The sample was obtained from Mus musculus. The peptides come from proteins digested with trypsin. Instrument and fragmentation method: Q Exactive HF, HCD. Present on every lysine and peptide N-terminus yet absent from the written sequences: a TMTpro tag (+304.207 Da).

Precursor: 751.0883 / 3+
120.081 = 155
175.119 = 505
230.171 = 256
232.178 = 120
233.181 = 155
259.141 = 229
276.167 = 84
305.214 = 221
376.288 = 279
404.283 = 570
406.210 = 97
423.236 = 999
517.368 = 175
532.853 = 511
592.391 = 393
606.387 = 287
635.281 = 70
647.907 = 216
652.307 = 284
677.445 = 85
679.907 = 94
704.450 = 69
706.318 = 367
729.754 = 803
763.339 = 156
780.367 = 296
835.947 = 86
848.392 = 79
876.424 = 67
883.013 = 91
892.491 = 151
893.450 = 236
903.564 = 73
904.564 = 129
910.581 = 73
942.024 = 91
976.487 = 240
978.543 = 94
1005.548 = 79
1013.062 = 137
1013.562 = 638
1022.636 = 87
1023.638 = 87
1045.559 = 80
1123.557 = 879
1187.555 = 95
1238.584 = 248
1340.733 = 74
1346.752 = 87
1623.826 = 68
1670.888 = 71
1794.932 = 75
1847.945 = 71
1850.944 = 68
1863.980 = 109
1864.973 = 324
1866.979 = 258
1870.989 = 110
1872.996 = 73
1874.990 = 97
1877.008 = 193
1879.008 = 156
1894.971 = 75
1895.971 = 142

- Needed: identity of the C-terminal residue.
  R = arginine.

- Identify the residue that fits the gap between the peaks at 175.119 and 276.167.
  Peak-to-peak difference 101.048; matches threonine (T), residue mass 101.048.

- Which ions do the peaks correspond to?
  - y1+, 175.119
- y2+, 276.167
- y3+, 423.236
- y6+, 652.307
- y7+, 780.367
- y8+, 893.450
- y10+, 1187.555
- b1+, 404.283
- b2+, 517.368
- b4++, 532.853
- b5++, 606.387
- b6++, 679.907
- y2-NH3+, 259.141
- y3-NH3+, 406.210
- y6-NH3+, 635.281
- y7-NH3+, 763.339
- y8-NH3+, 876.424
- y9-CH4SO+, 976.487
- y10-CH4SO+, 1123.557
- y11-CH4SO+, 1238.584
- y12-CH4SO+, 1670.888
- a1+, 376.288
- precursor-CH4SO+++, 729.754
- immonium F, 120.081
- tag ion, 305.214

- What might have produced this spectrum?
  VIKDFM[Oxidation]IQGGDFTR
Assignment confidence: high

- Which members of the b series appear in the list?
  b1, b2, b4, b5 and b6.